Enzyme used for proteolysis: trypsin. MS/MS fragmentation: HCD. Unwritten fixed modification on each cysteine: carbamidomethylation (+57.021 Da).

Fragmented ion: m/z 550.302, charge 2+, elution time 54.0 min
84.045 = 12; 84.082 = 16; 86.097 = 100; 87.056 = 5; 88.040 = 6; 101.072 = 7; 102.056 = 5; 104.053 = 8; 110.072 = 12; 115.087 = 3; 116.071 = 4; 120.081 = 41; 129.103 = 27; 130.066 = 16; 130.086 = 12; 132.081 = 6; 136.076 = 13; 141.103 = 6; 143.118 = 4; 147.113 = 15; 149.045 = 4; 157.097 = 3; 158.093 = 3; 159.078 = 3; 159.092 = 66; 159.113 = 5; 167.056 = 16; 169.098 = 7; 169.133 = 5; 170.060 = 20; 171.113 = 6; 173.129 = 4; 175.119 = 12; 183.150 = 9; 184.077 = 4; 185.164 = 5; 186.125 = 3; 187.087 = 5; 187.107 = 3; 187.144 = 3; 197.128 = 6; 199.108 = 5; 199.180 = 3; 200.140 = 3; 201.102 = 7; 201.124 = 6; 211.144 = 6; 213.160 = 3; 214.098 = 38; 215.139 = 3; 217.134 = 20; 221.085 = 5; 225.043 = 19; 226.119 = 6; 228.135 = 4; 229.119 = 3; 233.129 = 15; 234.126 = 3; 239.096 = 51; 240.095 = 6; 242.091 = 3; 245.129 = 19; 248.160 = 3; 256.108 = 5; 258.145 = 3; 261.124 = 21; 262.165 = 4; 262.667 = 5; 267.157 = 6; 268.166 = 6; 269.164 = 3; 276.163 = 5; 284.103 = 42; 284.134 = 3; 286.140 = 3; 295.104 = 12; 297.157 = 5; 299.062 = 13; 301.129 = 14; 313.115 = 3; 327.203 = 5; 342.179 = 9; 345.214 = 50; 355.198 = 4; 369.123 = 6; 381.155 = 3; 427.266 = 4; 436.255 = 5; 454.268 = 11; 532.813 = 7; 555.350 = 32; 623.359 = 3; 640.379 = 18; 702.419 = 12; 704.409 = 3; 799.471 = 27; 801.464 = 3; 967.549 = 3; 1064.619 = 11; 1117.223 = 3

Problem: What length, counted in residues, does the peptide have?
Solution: Its length is 9 residues.

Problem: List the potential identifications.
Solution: WNPFPLPTK
How sure: almost certain

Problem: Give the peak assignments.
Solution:
* 84.082 = imm. K-NH3
* 86.097 = imm. L/I
* 87.056 = imm. N
* 120.081 = imm. F
* 129.103 = y1-H2O
* 130.086 = y1-NH3
* 147.113 = y1
* 159.092 = imm. W
* 248.160 = y2
* 284.103 = b2-NH3
* 301.129 = b2
* 327.203 = y3-H2O
* 342.179 = int. PFP
* 345.214 = y3
* 381.155 = b3-NH3
* 555.350 = y5
* 702.419 = y6
* 799.471 = y7

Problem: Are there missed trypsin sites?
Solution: Zero missed sites.